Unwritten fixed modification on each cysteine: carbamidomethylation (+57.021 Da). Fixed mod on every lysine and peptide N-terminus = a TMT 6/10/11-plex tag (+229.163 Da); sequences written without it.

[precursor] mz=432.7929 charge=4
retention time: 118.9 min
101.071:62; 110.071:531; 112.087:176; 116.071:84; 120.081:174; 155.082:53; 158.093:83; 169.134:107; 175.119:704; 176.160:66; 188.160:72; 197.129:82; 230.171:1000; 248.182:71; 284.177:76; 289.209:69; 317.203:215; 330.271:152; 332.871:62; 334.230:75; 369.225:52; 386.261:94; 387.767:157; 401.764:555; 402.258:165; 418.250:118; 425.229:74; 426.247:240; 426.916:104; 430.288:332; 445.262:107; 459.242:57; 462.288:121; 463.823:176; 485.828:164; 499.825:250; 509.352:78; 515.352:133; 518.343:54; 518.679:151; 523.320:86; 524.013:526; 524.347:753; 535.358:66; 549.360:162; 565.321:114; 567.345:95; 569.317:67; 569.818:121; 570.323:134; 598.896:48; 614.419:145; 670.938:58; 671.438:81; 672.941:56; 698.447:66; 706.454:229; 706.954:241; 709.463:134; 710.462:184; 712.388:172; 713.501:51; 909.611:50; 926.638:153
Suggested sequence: SQKPVVVKR
Confidence in the match: confident
Theoretical neutral mass: 1727.1390 Da
Backbone bonds with an ion: 7 of 8
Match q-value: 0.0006
Protein match: Large ribosomal subunit protein eL28 (Rpl28, P41105)
Position in protein: 120-128
Taxon: Mus musculus
Observed mass: 1727.142 Da
Residues whose order the peaks leave open: P4-V5
Marked peaks: 101.07 (immonium Q), 112.09 (immonium R-17), 158.09 (y(1)-17), 175.12 (y(1)), 230.17 (intact tag), 289.21 (a(1)), 317.20 (b(1)), 401.76 (b(3)^2), 445.26 (b(2)), 463.82 (y(6)^2), 499.83 (b(5)^2), 515.35 (y(2)-17), 518.68 (b(8)^3), 549.36 (b(6)^2), 598.90 (b(7)^2), 614.42 (y(3)-17), 909.61 (y(6)-17), 926.64 (y(6))

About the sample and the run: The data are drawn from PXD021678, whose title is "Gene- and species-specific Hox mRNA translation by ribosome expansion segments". Organism: Mus musculus. Experimental condition: strain: C3H/10T1/2; material: cell lysate; extract: 4xS1m aptamer RNA pulldown, RNase A eluate. Protein digestion was performed with trypsin. Acquired on LTQ Orbitrap Elite with HCD.